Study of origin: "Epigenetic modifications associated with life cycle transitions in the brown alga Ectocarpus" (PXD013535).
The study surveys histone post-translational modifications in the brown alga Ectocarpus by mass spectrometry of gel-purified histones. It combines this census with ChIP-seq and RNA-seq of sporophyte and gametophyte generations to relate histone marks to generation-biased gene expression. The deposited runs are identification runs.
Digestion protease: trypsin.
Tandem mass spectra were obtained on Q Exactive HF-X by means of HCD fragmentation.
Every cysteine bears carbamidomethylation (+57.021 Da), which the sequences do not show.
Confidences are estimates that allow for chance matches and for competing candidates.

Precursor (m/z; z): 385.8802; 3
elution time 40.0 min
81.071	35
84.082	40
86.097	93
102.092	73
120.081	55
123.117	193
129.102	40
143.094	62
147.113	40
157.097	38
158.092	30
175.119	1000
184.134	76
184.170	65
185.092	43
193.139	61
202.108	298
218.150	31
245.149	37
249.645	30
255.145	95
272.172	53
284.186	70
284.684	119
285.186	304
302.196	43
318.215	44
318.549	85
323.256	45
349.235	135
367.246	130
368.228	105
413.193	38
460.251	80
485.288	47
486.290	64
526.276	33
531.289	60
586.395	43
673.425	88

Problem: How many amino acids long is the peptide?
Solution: Its length is 11 residues.

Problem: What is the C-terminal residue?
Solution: Arginine, symbol R.

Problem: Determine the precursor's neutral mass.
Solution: 1154.619 Da, from (m/z − 1.00728) × 3.

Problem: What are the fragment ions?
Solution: {"y1": 175.119, "y4": 460.251, "y5": 531.289, "b4": 413.193, "b5": 526.276, "y1-NH3": 158.092, "immonium L/I": 86.097, "immonium F": 120.081}

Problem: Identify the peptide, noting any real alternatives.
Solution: FGHAIVAGIDR
Estimated confidence: firm, 99%
Close rivals: -

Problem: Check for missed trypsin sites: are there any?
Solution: No, none.